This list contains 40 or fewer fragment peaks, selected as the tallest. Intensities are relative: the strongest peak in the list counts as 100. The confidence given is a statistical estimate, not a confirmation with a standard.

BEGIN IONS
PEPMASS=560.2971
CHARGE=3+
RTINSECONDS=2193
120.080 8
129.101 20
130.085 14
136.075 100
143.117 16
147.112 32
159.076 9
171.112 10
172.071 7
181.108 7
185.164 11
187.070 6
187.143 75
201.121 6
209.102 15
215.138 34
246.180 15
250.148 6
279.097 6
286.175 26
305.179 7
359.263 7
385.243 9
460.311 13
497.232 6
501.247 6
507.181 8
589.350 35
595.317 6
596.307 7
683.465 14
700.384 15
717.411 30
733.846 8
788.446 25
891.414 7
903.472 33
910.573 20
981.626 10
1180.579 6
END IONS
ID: TLAVNGGYDAQETLVK (prob. 90%)
Elemental formula: C73H119N19O26; Calculated monoisotopic mass: 1677.8574 Da; Backbone bonds with an ion: 12 of 15; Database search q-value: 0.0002; Source protein: T-complex protein 1 subunit zeta (cct-6, P46550); Protein positions: 454-469; Protein's organism: Caenorhabditis elegans; Measured neutral mass: 1677.869 Da; Stretches of unproven order: T1-L2, G6-Y8
Peaks accounted for:
m/z 129.101: y1-H2O
m/z 130.085: y1-NH3
m/z 136.075: immonium Y
m/z 143.117: internal-AV-CO
m/z 147.112: y1
m/z 159.076: internal-DA-CO
m/z 171.112: internal-AV
m/z 172.071: internal-NG
m/z 187.070: internal-DA
m/z 187.143: a2
m/z 215.138: b2
m/z 246.180: y2
m/z 279.097: internal-YD
m/z 286.175: b3
m/z 359.263: y3
m/z 385.243: b4
m/z 460.311: y4
m/z 589.350: y5
m/z 595.317: b7-H2O
m/z 596.307: b7-NH3
m/z 700.384: y6-NH3
m/z 717.411: y6
m/z 788.446: y7
m/z 891.414: b9
m/z 903.472: y8
m/z 1180.579: y11

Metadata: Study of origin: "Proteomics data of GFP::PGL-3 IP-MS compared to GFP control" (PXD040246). The biological source of the sample is Caenorhabditis elegans. The sample: material: embryos; treatment: heat stress (26 °C); extract: GFP-Trap immunoprecipitation. Proteolysis: trypsin. The peptide ions were fragmented by HCD; the mass spectrometer was Orbitrap Exploris 480.